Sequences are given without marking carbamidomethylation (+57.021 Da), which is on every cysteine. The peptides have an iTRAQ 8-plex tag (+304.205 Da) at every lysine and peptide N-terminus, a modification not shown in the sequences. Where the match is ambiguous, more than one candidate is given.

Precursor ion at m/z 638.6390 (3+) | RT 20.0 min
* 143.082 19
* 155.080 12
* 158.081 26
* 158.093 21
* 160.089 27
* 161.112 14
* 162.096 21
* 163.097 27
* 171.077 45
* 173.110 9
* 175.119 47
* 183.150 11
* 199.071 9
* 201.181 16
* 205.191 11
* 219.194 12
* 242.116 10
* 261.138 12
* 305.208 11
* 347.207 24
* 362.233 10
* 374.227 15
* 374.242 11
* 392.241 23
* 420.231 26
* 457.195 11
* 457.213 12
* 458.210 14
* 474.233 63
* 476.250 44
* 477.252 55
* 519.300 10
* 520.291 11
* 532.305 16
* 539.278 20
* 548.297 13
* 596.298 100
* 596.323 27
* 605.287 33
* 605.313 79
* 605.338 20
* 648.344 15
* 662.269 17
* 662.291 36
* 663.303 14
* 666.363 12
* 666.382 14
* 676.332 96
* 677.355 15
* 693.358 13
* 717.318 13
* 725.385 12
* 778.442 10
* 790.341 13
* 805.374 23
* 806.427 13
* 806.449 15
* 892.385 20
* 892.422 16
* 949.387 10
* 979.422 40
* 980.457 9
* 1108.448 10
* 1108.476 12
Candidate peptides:
1) SM[Oxidation]GPLESSEAEEATR (99%)
Modified residues: oxidation on M2 | Chemical formula: C70[13C]7H128N21[15N]O32S | Calculated monoisotopic mass: 1912.8991 Da | From protein: Ribosome receptor lysine/proline rich domain-containing protein (RRBP1, A0ABI7VW53) | Organism: Felis catus | Measured neutral mass: 1912.895 Da | Order not shown by the fragments: A13-T14
Peak labels:
* 143.082 19 (?)
* 155.080 12 (?)
* 158.081 26 (?)
* 158.093 21 (y1-NH3)
* 160.089 27 (?)
* 161.112 14 (?)
* 162.096 21 (?)
* 163.097 27 (?)
* 171.077 45 (?)
* 173.110 9 (?)
* 175.119 47 (y1)
* 183.150 11 (?)
* 199.071 9 (?)
* 201.181 16 (?)
* 205.191 11 (?)
* 219.194 12 (?)
* 242.116 10 (?)
* 261.138 12 (?)
* 305.208 11 (?)
* 347.207 24 (y3)
* 362.233 10 (?)
* 374.227 15 (?)
* 374.242 11 (?)
* 392.241 23 (b1)
* 420.231 26 (?)
* 457.195 11 (?)
* 457.213 12 (?)
* 458.210 14 (?)
* 474.233 63 (?)
* 476.250 44 (y4)
* 477.252 55 (?)
* 519.300 10 (?)
* 520.291 11 (?)
* 532.305 16 (b3-CH4SO)
* 539.278 20 (b2)
* 548.297 13 (?)
* 596.298 100 (b3)
* 596.323 27 (?)
* 605.287 33 (y5)
* 605.313 79 (?)
* 605.338 20 (?)
* 648.344 15 (?)
* 662.269 17 (?)
* 662.291 36 (?)
* 663.303 14 (?)
* 666.363 12 (?)
* 666.382 14 (?)
* 676.332 96 (y6)
* 677.355 15 (?)
* 693.358 13 (b4)
* 717.318 13 (?)
* 725.385 12 (?)
* 778.442 10 (a5)
* 790.341 13 (?)
* 805.374 23 (y7)
* 806.427 13 (?)
* 806.449 15 (b5)
* 892.385 20 (y8)
* 892.422 16 (?)
* 949.387 10 (?)
* 979.422 40 (y9)
* 980.457 9 (?)
* 1108.448 10 (?)
* 1108.476 12 (y10)

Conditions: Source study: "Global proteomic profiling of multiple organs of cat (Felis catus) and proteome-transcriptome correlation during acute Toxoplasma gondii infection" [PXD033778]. Sample: Felis catus. Digestion enzyme: trypsin. The measurements were made on TripleTOF 5600.